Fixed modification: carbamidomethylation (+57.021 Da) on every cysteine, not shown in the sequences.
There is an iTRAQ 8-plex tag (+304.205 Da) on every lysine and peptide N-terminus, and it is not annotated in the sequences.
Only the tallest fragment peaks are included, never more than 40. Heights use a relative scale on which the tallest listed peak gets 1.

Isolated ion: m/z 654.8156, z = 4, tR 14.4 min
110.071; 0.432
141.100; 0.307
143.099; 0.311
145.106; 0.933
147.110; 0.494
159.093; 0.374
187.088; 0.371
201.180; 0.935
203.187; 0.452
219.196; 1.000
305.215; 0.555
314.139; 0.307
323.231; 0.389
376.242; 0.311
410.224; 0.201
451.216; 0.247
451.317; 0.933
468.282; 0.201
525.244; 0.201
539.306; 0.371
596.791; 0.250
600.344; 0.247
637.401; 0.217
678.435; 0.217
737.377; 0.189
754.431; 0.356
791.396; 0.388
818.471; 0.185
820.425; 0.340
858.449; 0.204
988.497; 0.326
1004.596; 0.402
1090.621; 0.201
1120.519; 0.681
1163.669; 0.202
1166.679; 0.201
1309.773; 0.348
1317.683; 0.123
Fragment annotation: 451.317 y1 | 637.401 y2 | 468.282 b1 | 539.306 b2 | 791.396 b4 | 525.244 b6^2 | 1120.519 b7 | 110.071 H immonium | 159.093 W immonium
Ranked matches: {"YAHDEEAAEDQEETGWK": "fairly high"}
Modified residues: only the fixed ones
Molecular formula: C99[13C]14H166N28[15N]2O41
Calculated monoisotopic mass: 2615.2237 Da
Mass error: +3.7 ppm
Backbone bonds with an ion: 7 of 16
Precursor neutral mass: 2615.233 Da
Residues the ladder does not order: H3-D4, A8-G15

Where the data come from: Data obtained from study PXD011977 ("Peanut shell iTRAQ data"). Organism(s): Arachis hypogaea. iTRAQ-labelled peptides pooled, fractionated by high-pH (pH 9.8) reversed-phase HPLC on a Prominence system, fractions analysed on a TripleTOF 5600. The sample: run type: fraction series; material: shell; extract: high-pH reversed-phase peptide fraction; itraq channels: mixed treatment conditions. Digested with trypsin. Run on TripleTOF 5600.